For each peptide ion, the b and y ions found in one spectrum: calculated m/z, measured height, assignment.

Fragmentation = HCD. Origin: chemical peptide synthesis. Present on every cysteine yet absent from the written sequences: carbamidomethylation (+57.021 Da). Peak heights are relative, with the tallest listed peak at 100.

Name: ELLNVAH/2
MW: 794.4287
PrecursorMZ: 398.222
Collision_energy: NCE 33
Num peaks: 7
156.077 100 y_1
227.114 67 y_2
243.134 9 b_2
326.182 24 y_3
440.225 55 y_4
553.309 37 y_5
666.393 2 y_6

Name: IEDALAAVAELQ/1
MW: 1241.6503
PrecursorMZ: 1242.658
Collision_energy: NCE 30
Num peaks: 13
147.076 18 y_1
243.134 14 b_2
260.160 27 y_2
358.161 26 b_3
389.203 6 y_3
429.198 77 b_4
460.240 9 y_4
542.282 26 b_5
613.319 65 b_6
684.356 100 b_7
783.425 45 b_8
854.462 27 b_9
983.504 10 b_10

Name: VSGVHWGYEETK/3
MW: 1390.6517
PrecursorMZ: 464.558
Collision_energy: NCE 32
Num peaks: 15
147.113 39 y_1
187.108 20 b_2
244.129 3 b_3
248.160 73 y_2
377.203 10 y_3
480.257 5 b_5
506.246 9 y_4
525.238 98 y_8++
574.772 4 y_9++
603.283 21 y_10++
646.799 100 y_11++
669.309 8 y_5
726.330 66 y_6
912.410 83 y_7
1049.469 17 y_8